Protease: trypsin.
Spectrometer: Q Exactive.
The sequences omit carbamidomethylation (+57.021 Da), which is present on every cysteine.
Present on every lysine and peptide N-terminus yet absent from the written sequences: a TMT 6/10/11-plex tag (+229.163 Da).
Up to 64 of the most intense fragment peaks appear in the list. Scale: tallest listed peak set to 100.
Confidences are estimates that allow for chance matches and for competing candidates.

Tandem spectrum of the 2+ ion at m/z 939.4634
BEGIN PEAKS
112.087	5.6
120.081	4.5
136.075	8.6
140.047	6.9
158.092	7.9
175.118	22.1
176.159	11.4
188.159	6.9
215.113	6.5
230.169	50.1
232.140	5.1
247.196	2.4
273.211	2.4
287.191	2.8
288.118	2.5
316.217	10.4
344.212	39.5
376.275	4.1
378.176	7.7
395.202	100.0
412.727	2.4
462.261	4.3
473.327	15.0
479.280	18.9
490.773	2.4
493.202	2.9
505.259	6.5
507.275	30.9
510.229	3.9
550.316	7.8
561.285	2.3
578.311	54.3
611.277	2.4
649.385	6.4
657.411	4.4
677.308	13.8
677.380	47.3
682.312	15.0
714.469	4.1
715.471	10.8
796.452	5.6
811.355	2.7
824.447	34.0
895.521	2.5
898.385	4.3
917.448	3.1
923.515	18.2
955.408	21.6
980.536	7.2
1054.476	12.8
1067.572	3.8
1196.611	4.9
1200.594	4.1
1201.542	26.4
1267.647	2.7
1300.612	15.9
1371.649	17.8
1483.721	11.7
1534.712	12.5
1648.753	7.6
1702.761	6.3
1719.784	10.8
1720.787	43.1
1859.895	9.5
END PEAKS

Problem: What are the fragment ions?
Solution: imm R-NH3 = 112.09; imm F = 120.08; imm Y = 136.08; y_1-NH3 = 158.09; y_1 = 175.12; y_2-NH3 = 215.11; intact tag = 230.17; y_2 = 232.14; internal-SEA = 288.12; a_1 = 316.22; b_1 = 344.21; y_3-NH3 = 378.18; y_3 = 395.20; a_2 = 479.28; y_4-NH3 = 493.20; b_2 = 507.28; y_4 = 510.23; a_3 = 550.32; b_3-NH3 = 561.29; b_3 = 578.31; y_5 = 611.28; a_4 = 649.39; b_4 = 677.38; y_6 = 682.31; a_5 = 796.45; y_7 = 811.36; b_5 = 824.45; a_6 = 895.52; y_8 = 898.39; b_6 = 923.52; y_9 = 955.41; b_7 = 980.54; y_10 = 1054.48; b_8 = 1067.57; b_9 = 1196.61; y_11 = 1201.54; b_10 = 1267.65; y_12 = 1300.61; y_13 = 1371.65; b_12 = 1483.72; y_14 = 1534.71

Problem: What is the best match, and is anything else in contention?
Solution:
- NYAVFVGSEATDYGR (confidence 99%)